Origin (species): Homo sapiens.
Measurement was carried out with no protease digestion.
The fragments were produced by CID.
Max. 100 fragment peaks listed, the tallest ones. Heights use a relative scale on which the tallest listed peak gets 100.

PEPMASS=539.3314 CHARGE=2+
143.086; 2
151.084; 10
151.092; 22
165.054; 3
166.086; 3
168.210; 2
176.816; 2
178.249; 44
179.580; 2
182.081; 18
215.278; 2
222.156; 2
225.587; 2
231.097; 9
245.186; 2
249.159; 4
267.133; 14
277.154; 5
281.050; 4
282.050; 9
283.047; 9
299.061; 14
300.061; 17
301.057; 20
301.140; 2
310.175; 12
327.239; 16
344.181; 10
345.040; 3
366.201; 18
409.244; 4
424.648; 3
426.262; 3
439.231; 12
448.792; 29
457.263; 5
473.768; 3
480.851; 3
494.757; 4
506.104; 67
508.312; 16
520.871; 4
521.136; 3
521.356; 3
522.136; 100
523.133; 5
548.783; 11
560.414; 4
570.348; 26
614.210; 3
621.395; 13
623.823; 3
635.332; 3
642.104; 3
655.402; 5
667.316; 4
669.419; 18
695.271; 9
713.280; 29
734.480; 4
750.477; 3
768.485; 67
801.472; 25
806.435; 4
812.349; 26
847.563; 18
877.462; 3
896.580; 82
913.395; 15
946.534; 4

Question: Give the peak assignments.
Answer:
| m/z | ion |
|---|---|
| 182.08 | y1 |
| 310.18 | y2 |
| 409.24 | y3 |
| 508.31 | y4 |
| 621.40 | y5 |
| 734.48 | y6 |
| 847.56 | y7 |
| 231.10 | b2 |
| 344.18 | b3 |
| 457.26 | b4 |
| 570.35 | b5 |
| 669.42 | b6 |
| 768.49 | b7 |
| 896.58 | b8 |
| 448.79 | b8++ |
| 750.48 | b7-H2O |
| 327.24 | internal VVK |

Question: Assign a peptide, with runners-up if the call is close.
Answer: TELLIVVKY
Reliability: 0.99